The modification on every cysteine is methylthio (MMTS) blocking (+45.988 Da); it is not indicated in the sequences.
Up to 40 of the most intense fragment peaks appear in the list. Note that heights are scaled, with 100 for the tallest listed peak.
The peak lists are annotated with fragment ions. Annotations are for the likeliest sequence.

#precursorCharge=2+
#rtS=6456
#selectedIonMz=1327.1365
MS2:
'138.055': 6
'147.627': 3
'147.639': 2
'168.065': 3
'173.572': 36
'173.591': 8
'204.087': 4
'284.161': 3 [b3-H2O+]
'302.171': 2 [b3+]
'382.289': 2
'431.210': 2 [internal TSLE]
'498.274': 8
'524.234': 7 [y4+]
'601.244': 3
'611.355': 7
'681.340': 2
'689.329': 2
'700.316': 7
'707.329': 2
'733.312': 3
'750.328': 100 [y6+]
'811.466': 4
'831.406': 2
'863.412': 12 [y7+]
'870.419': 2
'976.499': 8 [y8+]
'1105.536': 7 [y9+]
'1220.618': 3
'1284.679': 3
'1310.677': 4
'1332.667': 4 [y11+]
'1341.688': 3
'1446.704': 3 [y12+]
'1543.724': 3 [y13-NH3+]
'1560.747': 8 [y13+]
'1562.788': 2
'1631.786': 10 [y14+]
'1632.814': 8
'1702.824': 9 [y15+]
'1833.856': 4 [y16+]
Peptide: LTSLEEFMAANNNLELIPESLCR (prob. 99%)
Calculated mass: 2652.2597 Da; Mass error: -0.5 ppm; Explained intensity: 59%; Cleavages seen: 12 of 22; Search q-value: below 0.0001; Species: Mus musculus; Precursor neutral mass: 2652.258 Da; Stretches of unproven order: L1-S3, L4-F7, N13-L14, P18-E19, S20-R23

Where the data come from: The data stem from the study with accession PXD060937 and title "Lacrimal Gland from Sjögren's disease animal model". The sample material stems from Mus musculus. The sample: material: lacrimal gland; strain: BALB/c; health: healthy control; time: 38 weeks of age; extract: urea lysate, S-Trap tryptic digest. Digestion protease: trypsin. Instrument: Orbitrap Fusion ETD, HCD.